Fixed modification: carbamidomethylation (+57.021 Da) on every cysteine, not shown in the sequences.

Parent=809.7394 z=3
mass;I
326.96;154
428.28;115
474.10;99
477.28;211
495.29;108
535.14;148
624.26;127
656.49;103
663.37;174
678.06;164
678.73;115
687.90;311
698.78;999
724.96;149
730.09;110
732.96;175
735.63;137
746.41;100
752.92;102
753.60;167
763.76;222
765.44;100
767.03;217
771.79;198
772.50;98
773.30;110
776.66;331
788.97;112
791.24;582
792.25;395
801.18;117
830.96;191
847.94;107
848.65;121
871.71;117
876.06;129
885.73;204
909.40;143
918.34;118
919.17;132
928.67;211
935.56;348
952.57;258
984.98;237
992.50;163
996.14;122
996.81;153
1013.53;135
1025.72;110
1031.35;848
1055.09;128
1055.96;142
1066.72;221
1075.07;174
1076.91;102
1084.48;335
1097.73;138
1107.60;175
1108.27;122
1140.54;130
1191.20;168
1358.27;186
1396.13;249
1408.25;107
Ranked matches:
#1 ISGAVGTFANIPPFVEEYVCEK (high, 90%)
Calculated monoisotopic mass: 2426.1828 Da
Precursor mass error: +5.6 ppm
Matched intensity: 19%
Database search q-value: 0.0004
Source protein: Adenylosuccinate lyase (C8U37_11340, A0A2T5IIG7)
Location: 180-201
Taxon: Trichococcus patagoniensis
Observed mass: 2426.196 Da
Residues whose order the peaks leave open: I1-V5, G6-F8, A9-N10, P12-Y18, V19-K22
Identified fragments: 535.14 = y4, 698.78 = y11^2, 847.94 = y14^2, 428.28 = b5, 918.34 = b10, 1031.35 = b11

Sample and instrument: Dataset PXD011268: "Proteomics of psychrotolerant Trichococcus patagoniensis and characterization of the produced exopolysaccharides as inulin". The origin of the sample is Trichococcus patagoniensis. Sample conditions: strain: DSM 18806T; material: cells; treatment: growth at 0 °C; extract: French press lysate, in-gel tryptic digest; fraction: gel slice b. Digestion of the proteins employed trypsin. Note that the data were acquired on LTQ Orbitrap with CID fragmentation. Expect fragment mass errors of up to 0.5 m/z.